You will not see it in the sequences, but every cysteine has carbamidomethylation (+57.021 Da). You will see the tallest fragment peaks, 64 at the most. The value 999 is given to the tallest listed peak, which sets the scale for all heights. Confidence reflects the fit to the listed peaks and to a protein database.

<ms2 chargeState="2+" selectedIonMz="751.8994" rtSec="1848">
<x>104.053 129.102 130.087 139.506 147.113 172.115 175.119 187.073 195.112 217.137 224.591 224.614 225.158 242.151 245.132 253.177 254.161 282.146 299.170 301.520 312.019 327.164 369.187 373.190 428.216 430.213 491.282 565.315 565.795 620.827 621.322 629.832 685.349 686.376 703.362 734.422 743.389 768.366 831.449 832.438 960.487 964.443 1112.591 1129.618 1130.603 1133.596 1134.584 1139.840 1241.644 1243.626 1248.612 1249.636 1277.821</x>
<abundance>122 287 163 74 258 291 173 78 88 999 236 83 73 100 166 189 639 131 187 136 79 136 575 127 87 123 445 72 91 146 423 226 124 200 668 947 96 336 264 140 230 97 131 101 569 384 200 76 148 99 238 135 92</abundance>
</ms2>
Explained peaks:
  147.113 y1+ +K
  491.282 y5+
  703.362 y7+ +PD
  831.449 y8+ +K
  1130.603 y11+ +GLE
  629.832 y12++ +Q
  686.376 y13++ +I
  245.132 b2+ +MI
  373.190 b3+ +Q
  430.213 b4+ +G
  129.102 y1-H2O+
  130.087 y1-NH3+
  685.349 y7-H2O+
  1112.591 y11-H2O+
  1241.644 y12-NH3+
  620.827 y12-H2O++
  621.322 y12-NH3++
  217.137 a2+
  743.389 prec-NH3++
  242.151 int IQ
  299.170 int IQG
  428.216 int QGLE
  104.053 imm(M)
Putative IDs:
1) MIQGLEKPDSGSIK - 0.99
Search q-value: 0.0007; Neutral mass: 1501.784 Da; Stretches of unproven order: L5-E6, P8-D9, S10-I13

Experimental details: Sample source (organism): Streptomyces peucetius subsp. caesius. The proteins underwent trypsin digestion. The mass spectrometer used was Q Exactive HF, with HCD as the fragmentation method.